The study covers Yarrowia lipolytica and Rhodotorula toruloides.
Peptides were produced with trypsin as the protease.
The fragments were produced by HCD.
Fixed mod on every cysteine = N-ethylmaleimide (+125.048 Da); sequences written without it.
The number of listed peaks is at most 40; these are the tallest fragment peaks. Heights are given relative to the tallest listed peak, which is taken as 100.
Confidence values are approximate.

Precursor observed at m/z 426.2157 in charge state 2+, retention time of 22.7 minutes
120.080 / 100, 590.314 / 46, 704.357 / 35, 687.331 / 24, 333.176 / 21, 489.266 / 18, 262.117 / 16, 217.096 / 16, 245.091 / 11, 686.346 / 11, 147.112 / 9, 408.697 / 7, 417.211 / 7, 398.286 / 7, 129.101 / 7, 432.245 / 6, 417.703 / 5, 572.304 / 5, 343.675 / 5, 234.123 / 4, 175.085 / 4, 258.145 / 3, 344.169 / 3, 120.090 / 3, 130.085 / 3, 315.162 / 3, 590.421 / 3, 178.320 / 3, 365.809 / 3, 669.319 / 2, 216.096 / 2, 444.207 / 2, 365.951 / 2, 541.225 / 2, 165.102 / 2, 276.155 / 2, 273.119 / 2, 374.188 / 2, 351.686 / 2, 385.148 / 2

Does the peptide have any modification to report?
No.

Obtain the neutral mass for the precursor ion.
850.417 Da, calculated as (m/z − 1.00728) × 2.

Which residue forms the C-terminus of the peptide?
Lysine [K].

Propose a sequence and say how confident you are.
FNTGVGEK, near certain

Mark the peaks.
m/z 147.11: y1
m/z 276.16: y2
m/z 333.18: y3
m/z 432.25: y4
m/z 489.27: y5
m/z 590.31: y6
m/z 704.36: y7
m/z 262.12: b2
m/z 129.10: y1-H2O
m/z 130.09: y1-NH3
m/z 258.15: y2-H2O
m/z 315.16: y3-H2O
m/z 572.30: y6-H2O
m/z 686.35: y7-H2O
m/z 687.33: y7-NH3
m/z 343.68: y7-H2O++
m/z 344.17: y7-NH3++
m/z 245.09: b2-NH3
m/z 234.12: a2
m/z 417.21: precursor-H2O++
m/z 417.70: precursor-NH3++
m/z 216.10: internal-NT
m/z 273.12: internal-NTG
m/z 120.08: F immonium

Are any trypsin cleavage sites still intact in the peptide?
Zero missed sites.